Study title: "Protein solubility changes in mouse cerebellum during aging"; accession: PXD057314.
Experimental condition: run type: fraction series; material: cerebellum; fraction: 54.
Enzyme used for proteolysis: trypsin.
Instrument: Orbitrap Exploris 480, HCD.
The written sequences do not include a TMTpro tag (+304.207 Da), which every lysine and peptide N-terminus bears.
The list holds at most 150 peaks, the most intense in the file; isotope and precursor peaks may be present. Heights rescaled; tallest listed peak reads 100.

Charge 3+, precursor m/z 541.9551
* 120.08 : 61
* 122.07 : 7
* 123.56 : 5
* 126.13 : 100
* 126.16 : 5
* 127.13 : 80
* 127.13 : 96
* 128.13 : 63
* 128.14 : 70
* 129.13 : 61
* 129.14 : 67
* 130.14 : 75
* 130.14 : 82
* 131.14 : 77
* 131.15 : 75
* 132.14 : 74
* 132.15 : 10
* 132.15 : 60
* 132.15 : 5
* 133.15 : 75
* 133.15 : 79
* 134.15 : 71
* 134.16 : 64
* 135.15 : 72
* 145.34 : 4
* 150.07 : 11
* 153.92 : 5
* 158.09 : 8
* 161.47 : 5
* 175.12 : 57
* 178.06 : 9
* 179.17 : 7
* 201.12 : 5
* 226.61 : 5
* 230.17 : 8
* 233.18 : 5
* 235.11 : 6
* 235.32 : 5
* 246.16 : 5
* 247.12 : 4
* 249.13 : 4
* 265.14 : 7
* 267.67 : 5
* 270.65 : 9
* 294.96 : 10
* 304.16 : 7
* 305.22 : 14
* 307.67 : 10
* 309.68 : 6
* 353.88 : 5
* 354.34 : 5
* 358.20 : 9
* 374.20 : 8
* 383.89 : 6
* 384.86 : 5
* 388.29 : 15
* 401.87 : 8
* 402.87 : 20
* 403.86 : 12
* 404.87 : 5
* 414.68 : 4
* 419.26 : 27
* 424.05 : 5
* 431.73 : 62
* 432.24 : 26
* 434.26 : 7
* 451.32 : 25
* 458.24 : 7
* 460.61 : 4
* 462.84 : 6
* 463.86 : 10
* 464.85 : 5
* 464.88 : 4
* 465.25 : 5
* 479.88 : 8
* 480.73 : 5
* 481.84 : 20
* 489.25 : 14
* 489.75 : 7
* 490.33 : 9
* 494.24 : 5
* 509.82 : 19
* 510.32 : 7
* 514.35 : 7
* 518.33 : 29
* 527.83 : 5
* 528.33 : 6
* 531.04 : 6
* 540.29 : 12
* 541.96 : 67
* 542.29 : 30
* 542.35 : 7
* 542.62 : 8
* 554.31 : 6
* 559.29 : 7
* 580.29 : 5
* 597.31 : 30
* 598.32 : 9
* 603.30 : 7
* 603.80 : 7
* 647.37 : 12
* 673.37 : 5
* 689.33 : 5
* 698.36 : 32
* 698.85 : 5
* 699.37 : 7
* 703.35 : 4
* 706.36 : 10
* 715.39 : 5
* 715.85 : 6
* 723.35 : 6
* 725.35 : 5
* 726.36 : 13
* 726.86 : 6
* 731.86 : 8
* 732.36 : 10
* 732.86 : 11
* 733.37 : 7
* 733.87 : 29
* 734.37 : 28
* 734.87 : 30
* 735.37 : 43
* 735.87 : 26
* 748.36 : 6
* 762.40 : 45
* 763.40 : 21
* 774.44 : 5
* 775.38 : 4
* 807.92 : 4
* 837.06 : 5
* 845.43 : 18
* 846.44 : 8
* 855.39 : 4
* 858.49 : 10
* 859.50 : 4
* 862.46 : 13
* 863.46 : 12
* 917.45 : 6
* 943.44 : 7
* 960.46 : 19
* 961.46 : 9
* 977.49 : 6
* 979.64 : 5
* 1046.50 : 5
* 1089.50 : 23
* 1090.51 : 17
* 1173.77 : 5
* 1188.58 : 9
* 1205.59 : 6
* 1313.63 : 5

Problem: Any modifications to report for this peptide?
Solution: None.

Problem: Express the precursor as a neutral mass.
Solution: 1622.843 Da, where the mass equals 3 times (m/z − 1.00728).

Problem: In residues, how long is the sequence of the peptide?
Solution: It has 11 residues.

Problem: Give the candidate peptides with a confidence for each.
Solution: NVEDFTGPRER
Confidence: near certain

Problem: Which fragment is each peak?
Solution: {"120.08": "imm. F", "126.13": "reporter ion", "127.13": "reporter ion", "127.13": "reporter ion", "128.13": "reporter ion", "128.14": "reporter ion", "129.13": "reporter ion", "129.14": "reporter ion", "130.14": "reporter ion", "130.14": "reporter ion", "131.14": "reporter ion", "131.15": "reporter ion", "132.14": "reporter ion", "132.15": "reporter ion", "132.15": "reporter ion", "132.15": "reporter ion", "133.15": "reporter ion", "133.15": "reporter ion", "134.15": "reporter ion", "134.16": "reporter ion", "135.15": "reporter ion", "158.09": "y1-NH3", "175.12": "y1", "249.13": "int. FT", "270.65": "y4-NH3^2", "304.16": "y2", "305.22": "cleaved tag", "358.20": "y6^2", "419.26": "b1", "431.73": "y7^2", "432.24": "y7^2 iso1", "480.73": "y8-NH3^2", "489.25": "y8^2", "489.75": "y8^2 iso1", "490.33": "a2", "518.33": "b2", "540.29": "y4-NH3", "541.96": "parent^3", "542.29": "parent^3 iso1", "542.62": "parent^3 iso2", "597.31": "y5-NH3", "598.32": "y5-NH3 iso1", "603.30": "y10^2", "603.80": "y10^2 iso1", "647.37": "b3", "698.36": "y6-NH3", "699.37": "y6-NH3 iso1", "715.39": "y6", "762.40": "b4", "763.40": "b4 iso1", "845.43": "y7-NH3", "846.44": "y7-NH3 iso1", "862.46": "y7", "863.46": "y7 iso1", "960.46": "y8-NH3", "961.46": "y8-NH3 iso1", "977.49": "y8", "1089.50": "y9-NH3", "1090.51": "y9-NH3 iso1", "1188.58": "y10-NH3", "1205.59": "y10"}

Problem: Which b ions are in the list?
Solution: b1, b2, b3 and b4.